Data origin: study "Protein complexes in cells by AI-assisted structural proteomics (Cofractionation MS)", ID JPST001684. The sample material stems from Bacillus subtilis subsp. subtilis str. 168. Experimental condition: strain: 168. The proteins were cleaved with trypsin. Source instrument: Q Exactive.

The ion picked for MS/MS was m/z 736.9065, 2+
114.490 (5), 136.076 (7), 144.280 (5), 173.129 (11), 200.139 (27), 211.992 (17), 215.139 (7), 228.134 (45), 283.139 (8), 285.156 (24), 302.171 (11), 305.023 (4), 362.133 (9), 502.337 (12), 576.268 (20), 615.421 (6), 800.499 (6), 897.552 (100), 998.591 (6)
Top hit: [Gln->pyro-Glu]-QYSLTPGQILLTR
Match probability: 0.99
Mods: cyclisation to pyroglutamate on the N-terminus | Cleavages seen: 6 of 12 | Taxon: Bacillus subtilis | Precursor neutral mass: 1471.798 Da
Fragment annotation:
- 502.337: y4
- 615.421: y5
- 800.499: y7
- 897.552: y8
- 998.591: y9
- 362.133: b3
- 576.268: b5
- 215.139: int. LT
- 283.139: int. PGQ
- 302.171: int. SLT
- 136.076: immonium Y